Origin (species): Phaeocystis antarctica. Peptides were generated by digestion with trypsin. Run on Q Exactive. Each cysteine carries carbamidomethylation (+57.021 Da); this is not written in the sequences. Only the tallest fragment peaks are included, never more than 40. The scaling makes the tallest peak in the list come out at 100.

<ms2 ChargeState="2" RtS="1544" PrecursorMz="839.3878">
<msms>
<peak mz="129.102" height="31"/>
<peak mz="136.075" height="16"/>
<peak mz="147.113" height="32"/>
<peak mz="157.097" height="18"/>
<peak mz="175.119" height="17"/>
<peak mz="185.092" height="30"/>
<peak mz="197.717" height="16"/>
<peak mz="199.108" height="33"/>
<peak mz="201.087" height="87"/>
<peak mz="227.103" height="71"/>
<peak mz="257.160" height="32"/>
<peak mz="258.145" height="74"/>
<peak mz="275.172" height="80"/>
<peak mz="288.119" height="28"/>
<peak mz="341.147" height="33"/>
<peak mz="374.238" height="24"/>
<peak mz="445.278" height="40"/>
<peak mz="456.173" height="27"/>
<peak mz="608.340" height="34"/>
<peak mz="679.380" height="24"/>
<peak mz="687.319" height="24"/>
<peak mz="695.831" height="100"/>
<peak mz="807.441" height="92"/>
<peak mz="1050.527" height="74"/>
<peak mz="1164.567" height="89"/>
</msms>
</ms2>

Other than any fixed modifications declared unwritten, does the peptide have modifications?
No, none.

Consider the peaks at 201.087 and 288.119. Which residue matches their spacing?
Between the peaks lies a gap of 87.032, matching serine (S), for which the residue mass is 87.032.

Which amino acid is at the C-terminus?
Lysine [K].

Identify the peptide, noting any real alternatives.
1) AESPENDQGAAYAVQK, 99%

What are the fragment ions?
mz,ion
147.113,y1 +K
275.172,y2 +Q
374.238,y3 +V
445.278,y4 +A
608.340,y5 +Y
679.380,y6 +A
807.441,y8 +GA
1050.527,y10 +DQ
1164.567,y11 +N
695.831,y13++ +PE
201.087,b2 +AE
288.119,b3 +S
129.102,y1-H2O
257.160,y2-H2O
258.145,y2-NH3
687.319,y13-NH3++
157.097,internal SP-CO
185.092,internal SP
199.108,internal PE-CO
227.103,internal PE
341.147,internal PEN
456.173,internal PEND
136.075,Imm-Y